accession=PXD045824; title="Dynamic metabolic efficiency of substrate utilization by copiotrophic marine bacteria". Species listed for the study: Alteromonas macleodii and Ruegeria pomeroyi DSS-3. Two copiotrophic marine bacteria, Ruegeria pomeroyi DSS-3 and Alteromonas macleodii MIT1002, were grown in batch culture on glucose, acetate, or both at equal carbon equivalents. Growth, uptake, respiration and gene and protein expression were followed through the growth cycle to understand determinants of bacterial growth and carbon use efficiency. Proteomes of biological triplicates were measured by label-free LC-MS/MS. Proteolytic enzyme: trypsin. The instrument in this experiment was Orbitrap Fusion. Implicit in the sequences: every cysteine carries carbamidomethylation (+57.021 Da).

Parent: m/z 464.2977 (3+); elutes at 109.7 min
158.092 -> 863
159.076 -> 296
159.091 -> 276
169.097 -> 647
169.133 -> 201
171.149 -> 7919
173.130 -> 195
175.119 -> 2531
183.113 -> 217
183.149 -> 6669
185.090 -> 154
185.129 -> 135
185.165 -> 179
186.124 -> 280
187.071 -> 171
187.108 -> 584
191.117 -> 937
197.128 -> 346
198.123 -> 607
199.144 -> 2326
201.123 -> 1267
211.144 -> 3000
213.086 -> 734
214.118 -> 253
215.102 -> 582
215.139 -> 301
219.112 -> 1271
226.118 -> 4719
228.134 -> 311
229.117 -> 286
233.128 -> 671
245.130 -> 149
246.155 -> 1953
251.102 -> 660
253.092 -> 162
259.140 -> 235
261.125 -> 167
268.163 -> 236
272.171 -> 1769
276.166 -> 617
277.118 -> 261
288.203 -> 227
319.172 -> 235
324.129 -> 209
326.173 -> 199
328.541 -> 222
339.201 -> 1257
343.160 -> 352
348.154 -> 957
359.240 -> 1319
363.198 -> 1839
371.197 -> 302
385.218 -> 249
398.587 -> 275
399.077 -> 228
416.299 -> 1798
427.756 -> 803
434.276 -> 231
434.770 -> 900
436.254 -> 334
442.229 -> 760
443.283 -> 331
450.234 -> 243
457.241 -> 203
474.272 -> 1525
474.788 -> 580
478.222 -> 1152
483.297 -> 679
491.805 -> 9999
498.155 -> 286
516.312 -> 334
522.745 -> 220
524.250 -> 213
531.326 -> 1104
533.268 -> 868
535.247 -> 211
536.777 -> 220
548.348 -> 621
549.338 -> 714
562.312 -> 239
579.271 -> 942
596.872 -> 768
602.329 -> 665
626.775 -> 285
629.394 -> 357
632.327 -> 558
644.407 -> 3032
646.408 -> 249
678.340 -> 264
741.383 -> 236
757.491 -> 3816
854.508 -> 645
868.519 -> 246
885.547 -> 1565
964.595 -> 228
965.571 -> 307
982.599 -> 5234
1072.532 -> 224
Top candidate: VVPLPQILDRLK
Reliability: confident, 99%
Mods: none
Mass error: +0.4 ppm
Intensity explained: 63%
Protein: Phospholipase, patatin-like family (SPO2064, Q5LRR1)
Measured neutral mass: 1389.871 Da
Ion assignments:
ion	m/z
y3	416.299
y4	531.326
y5	644.407
y6	757.491
y7	885.547
y7^2	443.283
y8	982.599
y8^2	491.805
y9^2	548.348
y10^2	596.872
y11^2	646.408
b2	199.144
y7-NH3	868.519
y7-H2O^2	434.276
y7-NH3^2	434.770
y8-H2O	964.595
y8-NH3	965.571
y8-NH3^2	483.297
a2	171.149
int(VP-CO)	169.133
int(PL-CO)	183.149
int(VP)	197.128
int(PQ-CO)	198.123
int(LD-CO)	201.123
int(PL)	211.144
int(PQ)	226.118
int(LD)	229.117
int(LPQ)	339.201
int(LDR)	385.218
int(PLPQ)	436.254
int(PLPQI)	549.338